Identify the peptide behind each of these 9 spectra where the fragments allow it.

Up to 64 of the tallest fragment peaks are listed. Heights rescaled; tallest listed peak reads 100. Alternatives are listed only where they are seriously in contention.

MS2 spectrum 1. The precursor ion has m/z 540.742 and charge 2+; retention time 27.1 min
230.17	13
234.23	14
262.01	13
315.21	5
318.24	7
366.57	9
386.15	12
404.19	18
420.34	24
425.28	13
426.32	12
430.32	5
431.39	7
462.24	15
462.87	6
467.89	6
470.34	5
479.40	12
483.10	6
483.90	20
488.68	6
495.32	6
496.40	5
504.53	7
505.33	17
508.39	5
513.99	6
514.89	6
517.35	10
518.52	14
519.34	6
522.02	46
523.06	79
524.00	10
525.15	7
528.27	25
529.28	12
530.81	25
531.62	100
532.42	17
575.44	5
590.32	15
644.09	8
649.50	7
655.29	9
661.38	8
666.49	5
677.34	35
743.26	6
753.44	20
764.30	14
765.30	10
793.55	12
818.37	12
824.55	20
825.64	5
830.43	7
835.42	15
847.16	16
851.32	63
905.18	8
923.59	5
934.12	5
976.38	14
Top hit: NDC[Propionamide]SGLWSK (high)
Elemental formula: C45H69N13O16S | Theoretical neutral mass: 1079.4706 Da | Bonds covered: 6 of 8
Marked peaks: 230.17 = b2; 234.23 = y2; 386.15 = b3-H2O; 404.19 = b3; 420.34 = y3; 483.90 = y8++; 531.62 = parent-H2O++; 590.32 = y5; 661.38 = b6; 677.34 = y6; 830.43 = b7-NH3; 851.32 = y7

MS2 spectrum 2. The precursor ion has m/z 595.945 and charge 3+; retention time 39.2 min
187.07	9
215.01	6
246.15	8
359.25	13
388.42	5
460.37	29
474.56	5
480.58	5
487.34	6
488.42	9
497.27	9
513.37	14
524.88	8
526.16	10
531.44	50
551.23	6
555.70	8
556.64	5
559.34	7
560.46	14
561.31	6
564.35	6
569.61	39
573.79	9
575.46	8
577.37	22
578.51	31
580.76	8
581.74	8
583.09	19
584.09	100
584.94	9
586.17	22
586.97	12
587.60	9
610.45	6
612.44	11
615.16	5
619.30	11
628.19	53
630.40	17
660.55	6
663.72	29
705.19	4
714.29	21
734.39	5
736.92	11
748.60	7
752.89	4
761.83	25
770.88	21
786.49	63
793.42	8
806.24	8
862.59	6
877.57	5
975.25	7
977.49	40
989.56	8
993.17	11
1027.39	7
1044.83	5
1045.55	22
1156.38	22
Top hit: none found

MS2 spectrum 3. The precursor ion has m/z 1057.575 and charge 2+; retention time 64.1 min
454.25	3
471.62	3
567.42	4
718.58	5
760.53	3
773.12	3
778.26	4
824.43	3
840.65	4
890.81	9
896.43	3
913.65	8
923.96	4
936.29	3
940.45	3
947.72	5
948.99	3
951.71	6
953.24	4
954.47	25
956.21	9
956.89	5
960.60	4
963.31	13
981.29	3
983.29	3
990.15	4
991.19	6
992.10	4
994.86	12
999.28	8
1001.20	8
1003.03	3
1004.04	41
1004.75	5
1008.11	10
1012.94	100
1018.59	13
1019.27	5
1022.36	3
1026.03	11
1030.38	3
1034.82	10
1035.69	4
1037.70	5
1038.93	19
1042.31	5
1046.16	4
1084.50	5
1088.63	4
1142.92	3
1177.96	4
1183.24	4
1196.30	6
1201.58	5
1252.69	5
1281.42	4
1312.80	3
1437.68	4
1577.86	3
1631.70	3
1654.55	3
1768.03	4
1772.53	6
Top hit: DITC[Propionamide]GIVDLTVPVKEISAVA (very low)
Marked peaks: 913.65 = y9; 994.86 = y10-H2O; 1004.04 = b19-H2O++; 1012.94 = y10; 1084.50 = b10-H2O; 1201.58 = b11

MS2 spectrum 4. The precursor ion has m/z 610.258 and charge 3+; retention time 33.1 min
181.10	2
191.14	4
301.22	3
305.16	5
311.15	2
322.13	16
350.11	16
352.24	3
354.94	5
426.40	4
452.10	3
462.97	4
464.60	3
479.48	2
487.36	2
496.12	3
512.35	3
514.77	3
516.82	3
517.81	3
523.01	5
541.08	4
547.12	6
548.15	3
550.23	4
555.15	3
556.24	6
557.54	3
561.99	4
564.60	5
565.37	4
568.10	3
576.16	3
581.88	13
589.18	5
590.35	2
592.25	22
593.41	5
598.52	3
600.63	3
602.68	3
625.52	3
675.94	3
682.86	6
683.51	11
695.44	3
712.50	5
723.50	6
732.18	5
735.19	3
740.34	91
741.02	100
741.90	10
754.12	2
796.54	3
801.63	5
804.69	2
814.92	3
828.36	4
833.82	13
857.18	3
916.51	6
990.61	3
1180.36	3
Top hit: YWDC[Carbamidomethyl]C[Carbamidomethyl]K[Methyl]PSC[Carbamidomethyl]AWPGK (low) / YWD[Methyl]C[Carbamidomethyl]C[Carbamidomethyl]KPSC[Carbamidomethyl]AWPGK (very low)
Localization is not certain.
Marked peaks for the first candidate: 301.22 = y3; 322.13 = a2; 350.11 = b2; 487.36 = y4; 523.01 = y9++; 682.86 = y11++; 740.34 = y12++; 833.82 = y13++

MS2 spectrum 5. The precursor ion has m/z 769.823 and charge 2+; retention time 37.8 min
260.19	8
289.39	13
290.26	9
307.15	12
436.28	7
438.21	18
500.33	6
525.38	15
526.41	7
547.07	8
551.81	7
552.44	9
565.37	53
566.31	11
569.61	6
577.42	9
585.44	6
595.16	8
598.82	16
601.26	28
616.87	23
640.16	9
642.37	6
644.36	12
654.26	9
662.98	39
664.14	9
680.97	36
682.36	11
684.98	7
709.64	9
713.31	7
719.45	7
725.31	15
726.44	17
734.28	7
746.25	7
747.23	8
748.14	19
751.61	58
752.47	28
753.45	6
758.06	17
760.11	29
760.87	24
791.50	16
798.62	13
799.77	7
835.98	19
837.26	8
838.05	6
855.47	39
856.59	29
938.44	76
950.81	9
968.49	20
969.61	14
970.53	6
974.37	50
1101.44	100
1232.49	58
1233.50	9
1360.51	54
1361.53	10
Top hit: AHLNEPEFYMQC[Carbamidomethyl] (very high)
Elemental formula: C67H95N17O21S2 | Theoretical neutral mass: 1537.6330 Da | Bonds covered: 8 of 11
Marked peaks: 307.15 = y2; 436.28 = b4; 438.21 = y3; 547.07 = b5-H2O; 565.37 = b5; 566.31 = b5 iso1; 601.26 = y4; 616.87 = b10++; 644.36 = b6-H2O; 680.97 = b11++; 734.28 = y11++; 748.14 = y5; 791.50 = b7; 938.44 = b8; 974.37 = y7; 1101.44 = b9; 1232.49 = b10; 1233.50 = b10 iso1; 1360.51 = b11; 1361.53 = b11 iso1

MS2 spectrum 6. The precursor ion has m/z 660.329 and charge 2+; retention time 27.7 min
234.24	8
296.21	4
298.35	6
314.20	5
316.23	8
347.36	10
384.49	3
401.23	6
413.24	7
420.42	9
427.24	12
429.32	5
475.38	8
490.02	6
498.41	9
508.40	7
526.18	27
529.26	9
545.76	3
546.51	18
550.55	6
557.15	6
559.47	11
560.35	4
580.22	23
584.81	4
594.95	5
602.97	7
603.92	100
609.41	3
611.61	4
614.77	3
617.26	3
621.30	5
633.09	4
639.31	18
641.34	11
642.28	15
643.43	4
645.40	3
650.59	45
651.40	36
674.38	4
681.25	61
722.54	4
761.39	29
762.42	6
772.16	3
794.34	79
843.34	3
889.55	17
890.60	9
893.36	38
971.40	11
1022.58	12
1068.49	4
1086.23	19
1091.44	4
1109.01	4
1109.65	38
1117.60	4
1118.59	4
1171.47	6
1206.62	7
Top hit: LPSEVITC[Carbamidomethyl]GESK (very high)
Elemental formula: C55H94N14O21S | Theoretical neutral mass: 1318.6439 Da | Bonds covered: 8 of 11
Marked peaks: 234.24 = y2; 427.24 = b4; 498.41 = a5; 526.18 = b5; 580.22 = y5; 603.92 = y11++; 621.30 = b6-H2O; 639.31 = b6; 681.25 = y6; 794.34 = y7; 893.36 = y8; 1022.58 = y9; 1068.49 = b10-H2O; 1091.44 = y10-H2O; 1109.65 = y10; 1206.62 = y11

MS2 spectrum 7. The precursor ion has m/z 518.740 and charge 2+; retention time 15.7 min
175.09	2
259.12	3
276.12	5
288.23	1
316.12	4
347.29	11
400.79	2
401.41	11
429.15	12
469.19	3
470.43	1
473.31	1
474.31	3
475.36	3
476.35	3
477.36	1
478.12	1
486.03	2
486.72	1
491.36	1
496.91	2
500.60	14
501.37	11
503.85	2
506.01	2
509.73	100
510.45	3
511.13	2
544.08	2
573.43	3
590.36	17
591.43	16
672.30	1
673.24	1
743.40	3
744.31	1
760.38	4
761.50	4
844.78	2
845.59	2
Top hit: Q[Deamidated]M[Oxidation]GIDQATR (moderate) / QM[Oxidation]GIDQ[Deamidated]ATR (very low)
Localization is not certain.
Marked peaks for the first candidate: 175.09 = y1; 276.12 = y2; 316.12 = b3-H2O; 347.29 = y3; 429.15 = b4-H2O; 475.36 = y4; 509.73 = parent-H2O++; 544.08 = b5-H2O; 573.43 = y5-NH3; 590.36 = y5; 760.38 = y7; 761.50 = b7

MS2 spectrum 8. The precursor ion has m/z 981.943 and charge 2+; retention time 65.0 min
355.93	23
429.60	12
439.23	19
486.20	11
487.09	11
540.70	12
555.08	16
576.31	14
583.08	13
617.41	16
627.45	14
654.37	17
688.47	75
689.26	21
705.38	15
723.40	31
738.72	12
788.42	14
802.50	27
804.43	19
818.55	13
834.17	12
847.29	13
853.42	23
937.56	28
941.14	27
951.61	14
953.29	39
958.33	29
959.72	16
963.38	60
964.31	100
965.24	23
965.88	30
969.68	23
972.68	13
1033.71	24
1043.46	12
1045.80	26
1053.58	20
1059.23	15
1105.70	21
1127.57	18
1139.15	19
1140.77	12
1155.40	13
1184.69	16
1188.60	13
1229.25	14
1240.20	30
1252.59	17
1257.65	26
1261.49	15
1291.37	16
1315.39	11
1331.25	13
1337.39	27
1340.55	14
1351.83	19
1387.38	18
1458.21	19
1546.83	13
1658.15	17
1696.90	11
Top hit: unidentified

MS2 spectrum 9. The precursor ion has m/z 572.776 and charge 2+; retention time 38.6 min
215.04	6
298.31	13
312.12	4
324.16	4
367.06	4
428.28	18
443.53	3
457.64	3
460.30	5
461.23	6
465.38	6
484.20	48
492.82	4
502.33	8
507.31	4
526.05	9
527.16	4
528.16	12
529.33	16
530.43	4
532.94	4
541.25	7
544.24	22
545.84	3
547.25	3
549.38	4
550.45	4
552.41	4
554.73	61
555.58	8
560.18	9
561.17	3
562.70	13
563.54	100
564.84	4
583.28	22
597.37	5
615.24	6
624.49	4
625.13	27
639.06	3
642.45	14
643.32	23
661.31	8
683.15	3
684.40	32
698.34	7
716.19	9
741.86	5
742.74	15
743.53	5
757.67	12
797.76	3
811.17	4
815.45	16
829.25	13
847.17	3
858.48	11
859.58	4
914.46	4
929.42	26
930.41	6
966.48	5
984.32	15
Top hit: ETVMTVWHAA (very high)
Elemental formula: C51H77N13O15S | Theoretical neutral mass: 1143.5383 Da | Bonds covered: 7 of 9
Marked peaks: 298.31 = y3; 312.12 = b3-H2O; 461.23 = b4; 484.20 = y4; 544.24 = b5-H2O; 563.54 = parent-H2O++; 583.28 = y5; 643.32 = b6-H2O; 661.31 = b6; 684.40 = y6; 815.45 = y7; 914.46 = y8; 966.48 = b8-H2O; 984.32 = b8

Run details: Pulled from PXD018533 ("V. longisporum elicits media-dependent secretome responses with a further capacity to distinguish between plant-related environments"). The sample was prepared from Verticillium longisporum. Supernatant proteins precipitated with TCA/acetone, separated by 12% SDS-PAGE, lanes cut into ten slices, in-gel trypsin digestion; C18 PepMap nano-LC with LTQ Velos Pro MS/MS; Proteome Discoverer Sequest/Mascot search, spectral counting. Conditions of this sample: strain: Vl43; material: culture supernatant (exoproteome); medium: simulated xylem medium; time: 4 days in test medium after 4 days pre-culture. Protein digestion was performed with trypsin. Data were collected with CID fragmentation on LTQ Orbitrap Velos. The fragment scans are low resolution (about ±0.5 m/z).